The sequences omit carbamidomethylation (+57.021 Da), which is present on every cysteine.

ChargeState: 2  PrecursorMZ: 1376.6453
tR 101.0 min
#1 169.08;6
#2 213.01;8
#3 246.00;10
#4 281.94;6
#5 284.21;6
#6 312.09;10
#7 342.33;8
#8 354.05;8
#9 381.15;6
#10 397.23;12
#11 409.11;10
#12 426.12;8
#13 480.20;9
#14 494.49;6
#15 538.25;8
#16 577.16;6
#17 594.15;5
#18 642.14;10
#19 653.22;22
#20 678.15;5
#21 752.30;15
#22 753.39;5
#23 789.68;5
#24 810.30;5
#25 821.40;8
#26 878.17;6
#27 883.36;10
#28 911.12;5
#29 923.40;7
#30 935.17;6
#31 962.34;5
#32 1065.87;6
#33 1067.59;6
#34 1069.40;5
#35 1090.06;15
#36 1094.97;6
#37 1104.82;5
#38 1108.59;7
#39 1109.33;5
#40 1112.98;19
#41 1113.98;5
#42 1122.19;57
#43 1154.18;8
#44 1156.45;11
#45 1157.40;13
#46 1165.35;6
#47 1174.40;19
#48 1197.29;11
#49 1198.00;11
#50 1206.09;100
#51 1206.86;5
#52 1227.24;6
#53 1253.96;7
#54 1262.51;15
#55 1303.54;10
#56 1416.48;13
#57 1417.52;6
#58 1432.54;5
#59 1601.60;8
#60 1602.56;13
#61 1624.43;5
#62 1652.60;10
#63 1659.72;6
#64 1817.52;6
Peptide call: IDIPAPDVNTN[+0.9840]GQIM[+15.9949]SWMVDEYVK
Certainty: 85%
Other contenders: IDIPAPDVNTNGQ[+0.9840]IM[+15.9949]SWMVDEYVK (10%)
The doubt is over which residue is modified.
Chemical formula: C121H186N28O41S2; Calculated monoisotopic mass: 2751.2772 Da; Mass error: -0.4 ppm; Protein match: Glutamate dehydrogenase (gluD, D6GU59); Protein positions: 140-163; Protein's organism: Filifactor alocis
Identified fragments, taking the likeliest candidate:
ion	m/z
y2	246.00
b3	342.33
y3	409.11
y4	538.25
y5	653.22
y6	752.30
y6 M+1	753.39
b8	821.40
y7	883.36
y8	1069.40
y19-H2O^2+	1112.98
y19^2+	1122.19
y9	1156.45
y20^2+	1157.40
y21^2+	1206.09
y22^2+	1262.51
y10	1303.54
y11	1416.48
y11 M+1	1417.52
b14-NH3	1432.54
y13	1601.60

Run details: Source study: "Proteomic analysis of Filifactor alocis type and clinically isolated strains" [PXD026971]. Sample origin: Filifactor alocis. Sample details: material: cells; medium: fastidious anaerobe agar; time: 3 days; extract: tryptic digest (PreOmics iST). The digest was prepared with trypsin. The instrument was Orbitrap Fusion, and the fragmentation method was HCD. Fragment masses are of low resolution, good to about 0.5 m/z.